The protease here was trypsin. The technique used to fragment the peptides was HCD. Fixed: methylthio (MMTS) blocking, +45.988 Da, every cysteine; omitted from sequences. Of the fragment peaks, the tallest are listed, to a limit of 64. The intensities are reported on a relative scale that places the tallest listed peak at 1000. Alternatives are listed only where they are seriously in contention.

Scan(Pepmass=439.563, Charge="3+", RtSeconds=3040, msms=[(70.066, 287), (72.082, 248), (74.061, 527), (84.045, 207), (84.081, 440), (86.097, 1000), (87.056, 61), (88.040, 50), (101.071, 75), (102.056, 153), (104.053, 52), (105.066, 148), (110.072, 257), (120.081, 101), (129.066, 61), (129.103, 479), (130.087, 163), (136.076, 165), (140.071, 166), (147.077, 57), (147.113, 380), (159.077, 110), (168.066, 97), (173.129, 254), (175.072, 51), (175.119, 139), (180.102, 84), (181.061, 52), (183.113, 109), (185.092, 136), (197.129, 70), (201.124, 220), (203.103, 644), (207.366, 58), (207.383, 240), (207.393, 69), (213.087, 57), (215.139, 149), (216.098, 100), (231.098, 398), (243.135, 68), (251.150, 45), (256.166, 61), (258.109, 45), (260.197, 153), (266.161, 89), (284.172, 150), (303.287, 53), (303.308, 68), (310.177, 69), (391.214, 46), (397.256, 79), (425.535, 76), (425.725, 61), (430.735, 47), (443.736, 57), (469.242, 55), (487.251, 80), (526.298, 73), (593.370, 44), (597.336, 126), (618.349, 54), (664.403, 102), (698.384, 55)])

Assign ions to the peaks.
{"86.097": "imm. L/I", "203.103": "a(2)", "74.061": "y(1)++", "129.103": "y(1)-H2O", "84.081": "imm. K-NH3", "231.098": "b(2)", "147.113": "y(1)", "110.072": "imm. H", "173.129": "internal LS-CO", "201.124": "internal LS", "84.045": "imm. E-H2O", "130.087": "y(1)-NH3", "102.056": "imm. E", "284.172": "y(2)", "215.139": "internal EL-CO", "597.336": "y(5)", "183.113": "internal LS-H2O", "266.161": "y(2)-H2O", "487.251": "y(9)++", "397.256": "y(3)", "526.298": "y(4)", "243.135": "internal EL", "147.077": "internal SS-CO", "443.736": "y(8)++", "213.087": "b(2)-H2O", "698.384": "y(6)", "175.072": "internal SS", "391.214": "y(7)-H2O++", "251.150": "internal LH"}

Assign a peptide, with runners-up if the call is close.
TELSSTTAELHK - near certain

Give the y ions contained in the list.
y1, y2, y3, y4, y5, y6, y8 and y9.

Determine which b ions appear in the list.
b2.

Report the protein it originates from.
Kinesin-like protein KIF20A (Kif20a, P97329), residues 699 to 710.

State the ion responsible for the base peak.
The ion imm. L/I gives the peak at m/z 86.097; it corresponds to the immonium ion of leucine or isoleucine.